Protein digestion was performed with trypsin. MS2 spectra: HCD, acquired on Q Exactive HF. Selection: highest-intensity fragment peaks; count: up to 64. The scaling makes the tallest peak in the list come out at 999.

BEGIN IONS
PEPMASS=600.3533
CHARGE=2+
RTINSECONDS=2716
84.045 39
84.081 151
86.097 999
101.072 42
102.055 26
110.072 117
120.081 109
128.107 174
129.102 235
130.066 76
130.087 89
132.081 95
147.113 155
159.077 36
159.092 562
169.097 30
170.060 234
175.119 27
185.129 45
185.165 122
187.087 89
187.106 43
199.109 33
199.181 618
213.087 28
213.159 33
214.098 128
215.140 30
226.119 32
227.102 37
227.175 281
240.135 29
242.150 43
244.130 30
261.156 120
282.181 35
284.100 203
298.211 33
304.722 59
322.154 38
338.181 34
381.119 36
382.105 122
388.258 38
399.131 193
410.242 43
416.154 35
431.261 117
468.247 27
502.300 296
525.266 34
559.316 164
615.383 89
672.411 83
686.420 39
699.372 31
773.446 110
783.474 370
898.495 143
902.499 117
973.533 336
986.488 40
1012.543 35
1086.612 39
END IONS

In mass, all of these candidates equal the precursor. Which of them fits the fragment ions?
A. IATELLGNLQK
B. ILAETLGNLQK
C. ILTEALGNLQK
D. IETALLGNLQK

B - ILAETLGNLQK. The matched b and y ions number 7 for A, 11 for B, 8 for C and 6 for D.

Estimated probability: 99%
Peak assignments:
- 147.113: y1
- 388.258: y3
- 502.300: y4
- 559.316: y5
- 672.411: y6
- 773.446: y7
- 902.499: y8
- 973.533: y9
- 1086.612: y10
- 227.175: b2
- 298.211: b3
- 129.102: y1-H2O
- 130.087: y1-NH3
- 199.181: a2
- 185.129: internal LA
- 215.140: internal TL
- 242.150: internal LQ
- 84.045: E-H2O immonium
- 84.081: K-NH3 immonium
- 86.097: L/I immonium
- 101.072: Q immonium
- 102.055: E immonium